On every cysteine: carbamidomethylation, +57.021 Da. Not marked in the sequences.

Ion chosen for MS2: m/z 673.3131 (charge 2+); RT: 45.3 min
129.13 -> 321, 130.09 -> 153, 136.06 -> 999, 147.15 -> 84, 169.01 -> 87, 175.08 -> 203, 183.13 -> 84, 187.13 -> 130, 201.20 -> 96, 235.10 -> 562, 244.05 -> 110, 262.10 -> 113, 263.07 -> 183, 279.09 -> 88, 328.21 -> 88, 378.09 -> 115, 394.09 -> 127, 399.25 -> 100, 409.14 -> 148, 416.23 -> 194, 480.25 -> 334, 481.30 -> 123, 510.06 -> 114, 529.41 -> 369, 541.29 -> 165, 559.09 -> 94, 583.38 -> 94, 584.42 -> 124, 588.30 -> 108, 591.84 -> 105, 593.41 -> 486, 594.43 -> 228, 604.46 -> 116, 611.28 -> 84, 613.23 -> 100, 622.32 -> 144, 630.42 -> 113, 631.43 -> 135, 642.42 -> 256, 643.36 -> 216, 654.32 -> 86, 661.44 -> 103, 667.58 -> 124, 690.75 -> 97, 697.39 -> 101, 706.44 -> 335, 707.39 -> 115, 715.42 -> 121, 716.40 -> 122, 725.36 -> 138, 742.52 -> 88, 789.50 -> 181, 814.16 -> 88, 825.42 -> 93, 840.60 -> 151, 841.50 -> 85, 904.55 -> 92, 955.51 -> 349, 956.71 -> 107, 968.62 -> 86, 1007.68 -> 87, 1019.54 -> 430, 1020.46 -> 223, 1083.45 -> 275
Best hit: VYDDM(ox)ILAM(ox)SR
Reliability: 99%
Runners-up: -
PTMs: oxidation on M5 and oxidation on M9; Calculated mass: 1344.6054 Da; Mass error: +4.7 ppm; Bond coverage: 8 of 10; Organism: Homo sapiens; Precursor neutral mass: 1344.612 Da
Peak annotations:
| m/z | ion |
|---|---|
| 175.08 | y1 |
| 262.10 | y2 |
| 409.14 | y3 |
| 480.25 | y4 |
| 593.41 | y5 |
| 706.44 | y6 |
| 1083.45 | y9 |
| 263.07 | b2 |
| 378.09 | b3 |
| 235.10 | a2 |
| 136.06 | imm Y |
| 481.30 | y4+i |
| 594.43 | y5+i |
| 707.39 | y6+i |

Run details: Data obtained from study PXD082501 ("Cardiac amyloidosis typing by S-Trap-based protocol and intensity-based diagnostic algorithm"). Organism: Homo sapiens. Conditions of this sample: material: endomyocardial biopsy, amyloid-rich microdissected area; clinical group: cardiac amyloidosis; extract: S-Trap tryptic digest. Proteins were digested with trypsin. Data were collected with HCD fragmentation on Orbitrap Fusion. Expect fragment mass errors of up to 0.5 m/z.